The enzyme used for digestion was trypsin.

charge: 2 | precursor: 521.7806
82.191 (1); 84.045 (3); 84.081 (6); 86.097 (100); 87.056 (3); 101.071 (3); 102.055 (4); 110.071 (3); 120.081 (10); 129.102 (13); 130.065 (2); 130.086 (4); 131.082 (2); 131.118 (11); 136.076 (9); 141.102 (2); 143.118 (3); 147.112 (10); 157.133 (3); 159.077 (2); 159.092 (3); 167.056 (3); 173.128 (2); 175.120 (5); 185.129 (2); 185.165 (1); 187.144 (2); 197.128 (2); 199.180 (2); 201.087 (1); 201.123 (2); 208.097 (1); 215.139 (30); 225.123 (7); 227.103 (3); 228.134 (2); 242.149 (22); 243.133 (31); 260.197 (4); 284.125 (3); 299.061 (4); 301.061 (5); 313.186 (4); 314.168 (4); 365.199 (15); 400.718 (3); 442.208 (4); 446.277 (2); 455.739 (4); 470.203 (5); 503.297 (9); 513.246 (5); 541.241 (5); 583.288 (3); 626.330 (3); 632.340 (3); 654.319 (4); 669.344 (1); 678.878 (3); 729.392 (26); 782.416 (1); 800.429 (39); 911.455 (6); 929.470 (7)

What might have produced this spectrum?
IEAPEGWIK
Confidence in the match: 99%

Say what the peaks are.
86.097 [imm(L/I)], 800.429 [y7], 243.133 [b2], 215.139 [a2], 729.392 [y6], 365.199 [y6++], 129.102 [y1-H2O], 147.112 [y1], 503.297 [y4], 929.470 [y8], 225.123 [b2-H2O], 84.081 [imm(K-NH3)], 911.455 [y8-H2O], 470.203 [int. PEGW], 130.086 [y1-NH3], 102.055 [imm(E)], 314.168 [b3], 260.197 [y2], 227.103 [int. PE], 632.340 [y5], 84.045 [imm(E-H2O)], 583.288 [int. PEGWI], 400.718 [y7++], 159.092 [imm(W)], 284.125 [int. PEG], 446.277 [y3], 201.087 [int. EA], 782.416 [y7-H2O]

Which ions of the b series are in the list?
b2 and b3.

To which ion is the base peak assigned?
Ion imm(L/I) is the peak at m/z 86.097: the immonium ion of leucine or isoleucine.

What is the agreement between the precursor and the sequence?
Theoretical m/z 521.7820; mass error -2.7 ppm.

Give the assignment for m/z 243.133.
Ion b2 is the peak at m/z 243.133: the first 2 residues (IE), charge 1+.